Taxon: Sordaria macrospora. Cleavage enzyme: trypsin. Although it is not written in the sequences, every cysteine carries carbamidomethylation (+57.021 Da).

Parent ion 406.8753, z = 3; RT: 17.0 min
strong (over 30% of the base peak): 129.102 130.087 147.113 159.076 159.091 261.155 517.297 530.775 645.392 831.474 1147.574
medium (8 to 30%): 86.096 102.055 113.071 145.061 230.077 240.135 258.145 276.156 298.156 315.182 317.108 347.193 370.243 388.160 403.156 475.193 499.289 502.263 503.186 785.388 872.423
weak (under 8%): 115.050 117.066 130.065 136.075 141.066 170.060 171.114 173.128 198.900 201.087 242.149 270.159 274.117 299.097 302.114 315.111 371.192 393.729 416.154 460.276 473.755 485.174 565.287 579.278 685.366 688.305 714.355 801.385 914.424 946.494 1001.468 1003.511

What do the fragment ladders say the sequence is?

Precursor m/z 406.8753, charge 3+, neutral mass 1217.604 Da.

y-ion ladder, read starting at the C-terminus, from H2O plus a proton (19.018):
y1 147.113: +128.095 = K
y2 276.156: +129.043 = E
y3 347.193: +71.037 = A
y4 460.276: +113.083 = L/I
y5 517.297: +57.021 = G
y6 645.392: +128.095 = K
y7 831.474: +186.082 = W
y8 946.494: +115.020 = D
y9 1003.511: +57.017 = G
y11 1147.574: +144.063 = a gap that could be G + S
Last y ion to whole peptide (MH+): 71.04 = A

The b ladder begins at 1.007 (a proton) and is read from the N-terminus:
b2 159.076: +158.069 = a gap that could be A + S, or G + T
b(n) 872.423: +713.347 = residues left unassigned
Gap from the last b ion to MH+ - H2O: 328.18 = residues left unassigned

From b 159.076, y 1147.574 and the neutral mass: 87.03 = S
From b 159.076, y 1003.511 and the neutral mass: 57.03 = G

The matching peptide is ASGGDWKGLAEK; 1217.604 Da is its calculated mass. Telling L from I takes more than these masses.

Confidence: confident
Interpreted peaks:
y5+	517.30
y1-H2O+	129.10
y11+	1147.57
Imm-W	159.09
y6+	645.39
y1+	147.11
y10++	530.78
y7+	831.47
b2+	159.08
y1-NH3+	130.09
y2-H2O+	258.15
int. SG	145.06
y3+	347.19
int. SGGD	317.11
Imm-L/I	86.10
y2+	276.16
Imm-E	102.06
y9++	502.26
y5-H2O+	499.29
b9+	872.42
int. GGD	230.08
int. KGLA	370.24
int. WK	315.18
y8++	473.76
int. GLAE	371.19
int. AE	201.09
int. SG-CO	117.07
int. GLA	242.15
int. GG	115.05
y4+	460.28
int. GL	171.11
y11-H2O++	565.29
int. GGDW	416.15
y8+	946.49
y9+	1003.51
int. DW	302.11
b2-H2O+	141.07
int. DW-CO	274.12